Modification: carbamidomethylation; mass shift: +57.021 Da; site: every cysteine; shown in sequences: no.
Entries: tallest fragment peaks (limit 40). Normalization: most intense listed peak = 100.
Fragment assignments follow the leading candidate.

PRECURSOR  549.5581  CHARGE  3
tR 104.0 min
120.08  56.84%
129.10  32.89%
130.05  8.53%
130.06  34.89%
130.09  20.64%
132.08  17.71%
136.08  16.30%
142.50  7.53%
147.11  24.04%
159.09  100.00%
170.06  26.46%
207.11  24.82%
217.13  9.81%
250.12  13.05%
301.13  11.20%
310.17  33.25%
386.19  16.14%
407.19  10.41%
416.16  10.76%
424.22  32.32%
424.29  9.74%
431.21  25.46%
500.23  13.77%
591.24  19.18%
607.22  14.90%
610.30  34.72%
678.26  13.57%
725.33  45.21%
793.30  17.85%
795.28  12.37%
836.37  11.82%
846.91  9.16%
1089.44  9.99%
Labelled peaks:
mz,ion
120.08,immonium F
129.10,y1-18
130.09,y1-17
136.08,immonium Y
147.11,y1
159.09,immonium W
301.13,int(WN)
310.17,y2
407.19,y3-17
424.22,y3
431.21,b3
591.24,b4
607.22,int(PFCSD)
610.30,y4
725.33,y5
793.30,b6
Best match: WPFCSDEDWNYK
ID confidence: 0.99
Formula: C76H95N17O23S | Mass error: +1.0 ppm | Intensity explained: 66% | Bond coverage: 8 of 11 | From protein: Fibrinogen alpha chain (FGA, P02671) | Residues: 52-63 | Order taken from the database: W1-F3, S5-D6

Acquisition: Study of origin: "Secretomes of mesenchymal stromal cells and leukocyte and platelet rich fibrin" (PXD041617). Organism(s): Homo sapiens. Experimental condition: material: L-PRF conditioned medium; extract: conditioned medium, 3 kDa ultrafiltration. Digestion was done with trypsin. These are HCD spectra acquired on LTQ Orbitrap Elite.